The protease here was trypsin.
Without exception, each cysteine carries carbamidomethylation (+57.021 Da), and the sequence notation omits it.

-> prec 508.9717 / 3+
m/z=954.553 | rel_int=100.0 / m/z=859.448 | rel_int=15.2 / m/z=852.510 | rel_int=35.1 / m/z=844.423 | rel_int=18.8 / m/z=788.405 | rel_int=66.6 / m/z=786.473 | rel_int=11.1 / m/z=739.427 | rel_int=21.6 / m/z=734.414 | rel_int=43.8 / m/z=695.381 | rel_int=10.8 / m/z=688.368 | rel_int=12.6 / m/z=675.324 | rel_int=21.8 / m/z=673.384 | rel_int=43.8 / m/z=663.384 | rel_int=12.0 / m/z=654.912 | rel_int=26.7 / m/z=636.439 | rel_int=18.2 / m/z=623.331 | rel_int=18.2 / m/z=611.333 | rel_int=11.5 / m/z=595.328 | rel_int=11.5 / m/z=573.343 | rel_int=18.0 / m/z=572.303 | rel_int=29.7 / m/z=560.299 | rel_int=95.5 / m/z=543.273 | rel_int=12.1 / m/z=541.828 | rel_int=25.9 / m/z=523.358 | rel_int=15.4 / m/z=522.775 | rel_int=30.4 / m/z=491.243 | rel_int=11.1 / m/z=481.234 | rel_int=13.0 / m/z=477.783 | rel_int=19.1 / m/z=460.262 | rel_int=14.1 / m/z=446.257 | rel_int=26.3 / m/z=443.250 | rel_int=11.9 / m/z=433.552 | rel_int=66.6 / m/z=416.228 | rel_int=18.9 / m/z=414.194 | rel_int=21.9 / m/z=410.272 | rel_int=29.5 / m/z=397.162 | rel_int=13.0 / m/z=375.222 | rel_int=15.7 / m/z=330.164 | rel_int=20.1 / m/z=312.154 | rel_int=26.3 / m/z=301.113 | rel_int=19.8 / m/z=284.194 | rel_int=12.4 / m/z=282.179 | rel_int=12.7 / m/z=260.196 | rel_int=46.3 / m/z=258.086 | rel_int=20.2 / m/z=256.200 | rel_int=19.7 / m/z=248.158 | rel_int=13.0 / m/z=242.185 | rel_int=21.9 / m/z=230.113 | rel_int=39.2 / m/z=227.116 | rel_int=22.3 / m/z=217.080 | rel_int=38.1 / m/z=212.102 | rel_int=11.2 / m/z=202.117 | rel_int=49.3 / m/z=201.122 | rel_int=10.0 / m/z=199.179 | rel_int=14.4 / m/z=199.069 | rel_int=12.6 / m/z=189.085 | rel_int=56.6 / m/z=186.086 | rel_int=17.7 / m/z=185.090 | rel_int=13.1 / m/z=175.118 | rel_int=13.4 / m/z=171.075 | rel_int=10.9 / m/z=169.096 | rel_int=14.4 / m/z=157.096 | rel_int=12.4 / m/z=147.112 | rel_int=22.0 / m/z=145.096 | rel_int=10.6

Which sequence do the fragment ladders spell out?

The precursor is at m/z 508.9717, its charge is 3+, and its neutral mass is 1523.893 Da.

In the y series, reading runs from the C-terminus and begins at water plus a proton (19.018):
y1 147.112: +128.094 = K
y2 260.196: +113.084 = L/I
y3 375.222: +115.026 = D
y4 446.257: +71.035 = A
y5 560.299: +114.042 = N
y6 673.384: +113.085 = L/I
y7 786.473: +113.089 = L/I
y9 954.553: +168.080 = maybe A + P; order not shown
End of the y ladder to MH+: 570.35 = a gap (residues unknown)

The b ions, taken from the N-terminus, build up from a proton (1.007):
b2 217.080: +216.073 = maybe D + T, or E + S; order not shown
b3 330.164: +113.084 = L/I
b4 443.250: +113.086 = L/I
b? 739.427: +296.177 = a gap (residues unknown)
b? 852.510: +113.083 = L/I

Joining the ladders at b 443.250 and y 954.553: 128.10 = K

Reading, N- to C-terminus: <216.073>LLK<168.080>LLNADLK (unresolved stretches are given as masses). L stands for leucine or isoleucine, which have the same mass.

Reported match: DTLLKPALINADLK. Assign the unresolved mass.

216.073 Da is DT, whose residues add up to 216.075.
168.080 Da is PA, whose residues add up to 168.090.
Whole peptide: calculated 1523.892 Da, measured 1523.893.

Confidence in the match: very high, 99%
Peak identities: y1 147.112, y2 260.196, y3 375.222, y4 446.257, y5 560.299, y6 673.384, y7 786.473, y9 954.553, y9++ 477.783, y10++ 541.828, y12++ 654.912, b2 217.080, b3 330.164, b4 443.250, b7 739.427, b8 852.510, y2-H2O 242.185, y5-NH3 543.273, b2-H2O 199.069, b3-H2O 312.154, a2 189.085, PA internal 169.096, NA internal 186.086, PAL internal 282.179, NAD internal 301.113, LKPA internal 410.272, INAD internal 414.194